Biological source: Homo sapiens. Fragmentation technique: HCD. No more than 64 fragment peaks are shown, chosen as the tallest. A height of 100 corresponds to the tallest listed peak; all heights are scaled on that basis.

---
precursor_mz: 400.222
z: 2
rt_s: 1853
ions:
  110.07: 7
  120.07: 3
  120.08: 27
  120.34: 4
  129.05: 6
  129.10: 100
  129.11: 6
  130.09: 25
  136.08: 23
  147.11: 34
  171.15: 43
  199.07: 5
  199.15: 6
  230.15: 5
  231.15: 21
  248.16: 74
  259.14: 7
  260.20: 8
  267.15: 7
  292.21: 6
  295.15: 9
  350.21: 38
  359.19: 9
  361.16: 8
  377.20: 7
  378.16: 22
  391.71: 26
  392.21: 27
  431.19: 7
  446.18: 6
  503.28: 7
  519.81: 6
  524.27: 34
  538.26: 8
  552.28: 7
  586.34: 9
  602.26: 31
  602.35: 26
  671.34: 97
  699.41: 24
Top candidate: KFFETK
How sure: 99%
Mods: none
Share of listed intensity explained: 57%
Observed mass: 798.429 Da
Annotation: 120.08 is imm(F) | 129.10 is y1-H2O+ | 130.09 is y1-NH3+ | 147.11 is y1+ | 230.15 is y2-H2O+ | 248.16 is y2+ | 259.14 is b2-NH3+ | 267.15 is internal FF-CO | 295.15 is internal FF | 359.19 is y3-H2O+ | 377.20 is y3+ | 391.71 is precursor-NH3++ | 524.27 is y4+ | 552.28 is b4+ | 671.34 is y5+